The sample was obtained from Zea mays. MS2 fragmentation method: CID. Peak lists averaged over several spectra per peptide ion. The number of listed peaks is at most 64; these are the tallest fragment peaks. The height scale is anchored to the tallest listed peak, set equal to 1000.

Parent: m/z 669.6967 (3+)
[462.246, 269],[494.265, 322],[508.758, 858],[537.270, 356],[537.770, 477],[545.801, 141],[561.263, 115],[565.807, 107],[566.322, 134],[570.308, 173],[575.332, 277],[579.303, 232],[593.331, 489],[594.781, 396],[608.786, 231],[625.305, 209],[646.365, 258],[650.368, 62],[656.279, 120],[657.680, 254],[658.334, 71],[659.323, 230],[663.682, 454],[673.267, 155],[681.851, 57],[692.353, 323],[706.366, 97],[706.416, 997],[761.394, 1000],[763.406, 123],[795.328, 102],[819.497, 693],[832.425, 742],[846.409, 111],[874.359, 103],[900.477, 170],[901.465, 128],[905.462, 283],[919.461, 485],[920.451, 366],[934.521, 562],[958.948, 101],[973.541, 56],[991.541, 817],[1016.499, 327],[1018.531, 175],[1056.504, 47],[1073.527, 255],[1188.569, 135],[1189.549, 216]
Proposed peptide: SVVHAVILDGPSADALDVTK
Est. probability: 99%
Formula: C88H147N23O30 | Theoretical neutral mass: 2006.0684 Da | Share of listed intensity explained: 73% | Bonds covered: 12 of 19 | Order not fixed by the main ion series: S1-A5, D17-K20
Interpreted peaks:
[462.246, 269] y(4),[494.265, 322] b(5),[508.758, 858] y(10)^2+,[537.270, 356] y(11)^2+,[537.770, 477] y(11)^2+ isotope,[545.801, 141] ?,[561.263, 115] ?,[565.807, 107] ?,[566.322, 134] ?,[570.308, 173] ?,[575.332, 277] y(5),[579.303, 232] b(12)-H2O^2+,[593.331, 489] b(6),[594.781, 396] y(12)^2+,[608.786, 231] ?,[625.305, 209] ?,[646.365, 258] y(6),[650.368, 62] ?,[656.279, 120] ?,[657.680, 254] ?,[658.334, 71] ?,[659.323, 230] ?,[663.682, 454] parent-H2O^3+,[673.267, 155] ?,[681.851, 57] ?,[692.353, 323] ?,[706.366, 97] ?,[706.416, 997] b(7),[761.394, 1000] y(7),[763.406, 123] ?,[795.328, 102] ?,[819.497, 693] b(8),[832.425, 742] y(8),[846.409, 111] ?,[874.359, 103] ?,[900.477, 170] ?,[901.465, 128] ?,[905.462, 283] ?,[919.461, 485] y(9),[920.451, 366] y(9) isotope,[934.521, 562] b(9),[958.948, 101] ?,[973.541, 56] b(10)-H2O,[991.541, 817] b(10),[1016.499, 327] y(10),[1018.531, 175] ?,[1056.504, 47] y(11)-NH3,[1073.527, 255] y(11),[1188.569, 135] y(12),[1189.549, 216] ?